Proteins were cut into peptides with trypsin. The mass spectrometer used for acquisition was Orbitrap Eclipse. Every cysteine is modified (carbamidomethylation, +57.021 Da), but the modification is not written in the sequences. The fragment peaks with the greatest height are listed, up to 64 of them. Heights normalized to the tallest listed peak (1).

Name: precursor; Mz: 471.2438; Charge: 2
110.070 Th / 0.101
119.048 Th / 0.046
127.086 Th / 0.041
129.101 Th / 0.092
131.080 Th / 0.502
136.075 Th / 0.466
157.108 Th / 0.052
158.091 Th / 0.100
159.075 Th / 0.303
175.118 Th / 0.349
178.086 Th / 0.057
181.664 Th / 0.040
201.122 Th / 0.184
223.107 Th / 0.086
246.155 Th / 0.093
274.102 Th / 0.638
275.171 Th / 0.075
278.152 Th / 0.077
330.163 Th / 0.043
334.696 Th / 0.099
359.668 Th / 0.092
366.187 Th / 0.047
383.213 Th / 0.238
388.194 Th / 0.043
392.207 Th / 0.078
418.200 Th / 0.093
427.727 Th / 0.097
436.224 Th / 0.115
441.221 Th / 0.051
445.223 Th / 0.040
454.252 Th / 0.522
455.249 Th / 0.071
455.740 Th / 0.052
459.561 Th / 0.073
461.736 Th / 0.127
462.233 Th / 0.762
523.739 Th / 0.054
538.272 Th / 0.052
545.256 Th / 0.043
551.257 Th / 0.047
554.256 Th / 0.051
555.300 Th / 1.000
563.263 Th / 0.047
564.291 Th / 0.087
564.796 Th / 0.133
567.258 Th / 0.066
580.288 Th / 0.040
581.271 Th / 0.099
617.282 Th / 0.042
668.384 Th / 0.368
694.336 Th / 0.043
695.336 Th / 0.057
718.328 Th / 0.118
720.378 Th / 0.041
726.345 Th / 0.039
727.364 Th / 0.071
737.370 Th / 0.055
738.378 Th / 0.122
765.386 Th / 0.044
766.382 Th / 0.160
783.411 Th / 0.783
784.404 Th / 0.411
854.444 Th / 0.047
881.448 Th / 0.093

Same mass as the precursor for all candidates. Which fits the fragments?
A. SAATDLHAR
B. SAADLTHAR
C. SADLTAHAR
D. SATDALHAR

Pick C, SADLTAHAR.

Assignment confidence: 0.99
Fragment assignments: 110.070 [immonium H], 131.080 [a2], 157.108 [y1-H2O], 158.091 [y1-NH3], 159.075 [b2], 175.118 [y1], 246.155 [y2], 274.102 [b3], 278.152 [y5^2], 330.163 [int(DLT)], 334.696 [y6^2], 366.187 [y3-NH3], 383.213 [y3], 392.207 [y7^2], 427.727 [y8^2], 454.252 [y4], 462.233 [prec-H2O^2], 538.272 [y5-NH3], 555.300 [y5], 668.384 [y6], 765.386 [y7-H2O], 766.382 [y7-NH3], 783.411 [y7], 854.444 [y8]